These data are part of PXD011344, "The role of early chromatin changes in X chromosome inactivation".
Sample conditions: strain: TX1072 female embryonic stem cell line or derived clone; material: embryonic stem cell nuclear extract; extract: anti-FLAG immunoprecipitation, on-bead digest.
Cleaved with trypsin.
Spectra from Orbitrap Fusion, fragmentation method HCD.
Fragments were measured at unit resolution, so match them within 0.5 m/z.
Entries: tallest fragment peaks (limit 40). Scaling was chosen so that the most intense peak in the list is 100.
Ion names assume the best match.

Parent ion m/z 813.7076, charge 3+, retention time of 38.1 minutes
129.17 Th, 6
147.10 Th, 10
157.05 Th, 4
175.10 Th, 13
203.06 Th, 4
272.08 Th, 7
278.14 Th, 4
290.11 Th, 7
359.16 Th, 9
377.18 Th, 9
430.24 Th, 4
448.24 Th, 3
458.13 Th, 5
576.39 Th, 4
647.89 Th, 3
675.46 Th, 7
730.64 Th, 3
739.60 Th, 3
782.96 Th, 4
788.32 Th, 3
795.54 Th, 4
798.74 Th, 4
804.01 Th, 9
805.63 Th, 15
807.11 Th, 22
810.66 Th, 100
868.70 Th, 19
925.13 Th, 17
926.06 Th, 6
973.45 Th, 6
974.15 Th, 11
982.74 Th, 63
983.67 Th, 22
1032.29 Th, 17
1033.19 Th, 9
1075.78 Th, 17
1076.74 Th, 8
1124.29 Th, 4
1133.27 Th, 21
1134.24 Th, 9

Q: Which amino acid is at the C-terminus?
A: K = lysine.

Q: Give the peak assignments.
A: {"y1-18": 129.17, "y1": 147.10, "b2-18": 157.05, "b2": 175.10, "b3-18": 272.08, "y2": 278.14, "b3": 290.11, "b4-18": 359.16, "b4 or y3": 377.18, "a5": 448.24, "b5-18": 458.13, "y11(2+)": 675.46, "y12(2+)": 739.60, "y13(2+)": 804.01, "y14(2+)": 868.70, "y15(2+)": 925.13, "y16-18(2+)": 973.45, "y16(2+)": 982.74, "y17(2+) or b18(2+)": 1032.29, "y18(2+)": 1075.78, "y19(2+)": 1133.27}

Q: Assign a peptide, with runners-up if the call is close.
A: SSDSVDIEEQEEKKAEEEVMK
Assignment confidence: very strong

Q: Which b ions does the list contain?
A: b2 and b3.

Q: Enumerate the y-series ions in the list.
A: y1, y2, y11, y12, y13, y14, y15, y16, y18 and y19.

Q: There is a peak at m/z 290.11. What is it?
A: Peak m/z 290.11 -> b3: the first 3 residues (SSD), charge 1+.

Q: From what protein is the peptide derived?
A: Telomere-associated protein RIF1 (Rif1, Q6PR54), residues 1562 to 1582.